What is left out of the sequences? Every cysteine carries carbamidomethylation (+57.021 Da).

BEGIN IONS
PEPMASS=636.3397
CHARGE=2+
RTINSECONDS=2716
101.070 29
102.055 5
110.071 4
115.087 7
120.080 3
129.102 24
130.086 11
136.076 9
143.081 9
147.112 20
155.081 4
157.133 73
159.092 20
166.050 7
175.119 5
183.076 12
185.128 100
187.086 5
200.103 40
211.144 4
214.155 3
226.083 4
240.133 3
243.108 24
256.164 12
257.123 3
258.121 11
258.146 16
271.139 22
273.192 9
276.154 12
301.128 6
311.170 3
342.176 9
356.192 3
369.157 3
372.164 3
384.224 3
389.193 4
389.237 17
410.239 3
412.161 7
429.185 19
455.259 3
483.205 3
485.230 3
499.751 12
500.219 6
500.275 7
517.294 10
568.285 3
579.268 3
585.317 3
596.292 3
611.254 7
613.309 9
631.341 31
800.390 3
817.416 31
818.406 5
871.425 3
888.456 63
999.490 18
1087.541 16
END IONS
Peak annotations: immonium Q at 101.07 | immonium E at 102.06 | int AA-CO at 115.09 | y1-H2O at 129.10 | y1-NH3 at 130.09 | int AA at 143.08 | y1 at 147.11 | a2 at 157.13 | immonium W at 159.09 | b2 at 185.13 | int AQ at 200.10 | int NQ at 243.11 | b3 at 256.16 | int AW at 258.12 | y2-H2O at 258.15 | int AAQ at 271.14 | y2 at 276.15 | int WN at 301.13 | int AAQA at 342.18 | int NQI at 356.19 | int AWN at 372.16 | b4 at 384.22 | y3 at 389.24 | int WNQ at 429.19 | b5 at 455.26 | int NQIE at 485.23 | y8-H2O^2 at 499.75 | y4-NH3 at 500.28 | y4 at 517.29 | y5 at 631.34 | y6-NH3 at 800.39 | y6 at 817.42 | y7-NH3 at 871.43 | y7 at 888.46 | y8-NH3 at 999.49 | y9 at 1087.54
First choice: LAAQAWNQIEK
Match confidence: 0.99
Competing matches: nothing close
Modified residues: none
Chemical formula: C57H90N16O17
Theoretical neutral mass: 1270.6670 Da
Bond coverage: 9 of 10
Source protein: Uncharacterized protein (HMPREF9195_00637, A0AA87NS27)
Position in protein: 246-256
Precursor neutral mass: 1270.665 Da
Order not shown by the fragments: L1-A2

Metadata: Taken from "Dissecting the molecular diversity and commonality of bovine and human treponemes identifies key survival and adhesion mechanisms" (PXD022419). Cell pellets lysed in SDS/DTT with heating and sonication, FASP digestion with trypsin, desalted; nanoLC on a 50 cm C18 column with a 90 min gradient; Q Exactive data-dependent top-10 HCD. Sample conditions: material: cell pellet. Proteins were proteolysed with trypsin. For these measurements the instrument was Q Exactive.